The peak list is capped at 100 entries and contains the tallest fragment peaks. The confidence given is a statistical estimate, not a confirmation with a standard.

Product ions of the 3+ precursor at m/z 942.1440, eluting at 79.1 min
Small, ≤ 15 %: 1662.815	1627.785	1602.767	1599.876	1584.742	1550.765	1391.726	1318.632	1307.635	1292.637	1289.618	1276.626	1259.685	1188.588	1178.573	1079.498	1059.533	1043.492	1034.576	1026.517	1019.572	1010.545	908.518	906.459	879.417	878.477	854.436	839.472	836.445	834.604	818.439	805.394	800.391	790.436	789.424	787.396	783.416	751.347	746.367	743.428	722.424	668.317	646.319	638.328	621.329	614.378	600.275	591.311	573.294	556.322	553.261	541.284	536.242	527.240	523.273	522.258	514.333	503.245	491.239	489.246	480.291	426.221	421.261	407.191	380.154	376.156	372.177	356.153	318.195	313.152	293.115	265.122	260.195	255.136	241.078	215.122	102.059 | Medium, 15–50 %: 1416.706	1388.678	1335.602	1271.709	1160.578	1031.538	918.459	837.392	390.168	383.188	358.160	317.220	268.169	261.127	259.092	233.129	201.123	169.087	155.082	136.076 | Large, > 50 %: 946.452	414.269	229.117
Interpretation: VEELPALRESYEPYELYETVPGLK (90%)
PTMs: none | Molecular formula: C130H198N28O42 | Calculated monoisotopic mass: 2823.4218 Da | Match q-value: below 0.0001 | Protein match: Alpha-1,4 glucan phosphorylase (Cgl1308, Q8NQW4) | Species: Corynebacterium glutamicum
Interpreted peaks: [(260.20, "y(2)"), (317.22, "y(3)"), (414.27, "y(4)"), (614.38, "y(6)"), (743.43, "y(7)"), (1019.57, "y(9)"), (229.12, "b(2)"), (358.16, "b(3)"), (908.52, "b(8)"), (1416.71, "b(12)"), (621.33, "b(6)-H2O"), (201.12, "a(2)"), (372.18, "EEL internal"), (390.17, "YEP internal"), (503.25, "PYEL internal"), (536.24, "RESY internal"), (136.08, "Y immonium")]

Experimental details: Biological source: Corynebacterium glutamicum ATCC 13032. Recorded for this sample: strain: ATCC 13032; genotype: wild type; material: cells; medium: glucose minimal medium; time: late exponential phase; treatment: regular iron; dose: 36 µM iron. Digestion enzyme: trypsin. The data come from TripleTOF 6600.